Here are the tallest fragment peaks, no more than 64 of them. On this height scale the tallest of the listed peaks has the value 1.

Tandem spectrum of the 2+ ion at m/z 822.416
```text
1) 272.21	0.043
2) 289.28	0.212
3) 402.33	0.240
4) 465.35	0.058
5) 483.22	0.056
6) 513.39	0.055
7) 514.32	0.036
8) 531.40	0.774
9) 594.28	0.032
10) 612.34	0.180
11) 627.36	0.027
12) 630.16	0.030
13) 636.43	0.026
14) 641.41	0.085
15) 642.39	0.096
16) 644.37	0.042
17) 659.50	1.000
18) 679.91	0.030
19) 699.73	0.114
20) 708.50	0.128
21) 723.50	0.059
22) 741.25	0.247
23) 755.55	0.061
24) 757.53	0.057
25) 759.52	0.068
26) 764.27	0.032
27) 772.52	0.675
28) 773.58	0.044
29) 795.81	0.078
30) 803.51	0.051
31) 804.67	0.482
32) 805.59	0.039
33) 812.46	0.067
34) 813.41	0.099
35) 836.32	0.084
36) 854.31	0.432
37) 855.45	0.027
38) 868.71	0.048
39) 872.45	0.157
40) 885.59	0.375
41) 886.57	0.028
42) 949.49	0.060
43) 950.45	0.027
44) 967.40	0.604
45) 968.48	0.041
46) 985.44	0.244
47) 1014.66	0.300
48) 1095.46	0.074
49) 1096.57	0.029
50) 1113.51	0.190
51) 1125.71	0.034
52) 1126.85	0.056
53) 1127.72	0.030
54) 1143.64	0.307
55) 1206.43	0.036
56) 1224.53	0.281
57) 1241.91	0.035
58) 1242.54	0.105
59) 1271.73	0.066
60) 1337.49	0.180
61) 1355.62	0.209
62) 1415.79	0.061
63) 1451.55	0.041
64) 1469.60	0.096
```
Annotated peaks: 289.28 y2; 402.33 y3; 531.40 y4; 659.50 y5; 772.52 y6; 885.59 y7; 1014.66 y8; 1143.64 y9; 1271.73 y10; 636.43 y10 2+; 679.91 y11 2+; 1415.79 y12; 708.50 y12 2+; 630.16 b6; 759.52 b7; 872.45 b8; 985.44 b9; 1113.51 b10; 1242.54 b11; 1355.62 b12; 1469.60 b13; 272.21 y2-NH3; 513.39 y4-H2O; 641.41 y5-H2O; 642.39 y5-NH3; 755.55 y6-NH3; 1125.71 y9-H2O; 483.22 b5-H2O; 612.34 b6-H2O; 741.25 b7-H2O; 854.31 b8-H2O; 967.40 b9-H2O; 1095.46 b10-H2O; 1224.53 b11-H2O; 813.41 prec-H2O 2+; 773.58 y6 M+1; 886.57 y7 M+1
Leading candidate: EVGSQEELLQELNR - 0.99
Modified residues: none
Molecular formula: C68H114N20O27
Share of listed intensity explained: 81%
Cleavages seen: 12 of 13
Protein: Arginine repressor (argR, Q8A1A4)
Observed mass: 1642.817 Da
Residues the ladder does not order: E1-V2

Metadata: The sample was obtained from Bacteroides thetaiotaomicron. The sample: strain: 3731. Digestion protease: trypsin. Instrument and fragmentation method: LTQ Orbitrap Classic, CID. Fragment masses are of low resolution, good to about 0.5 m/z.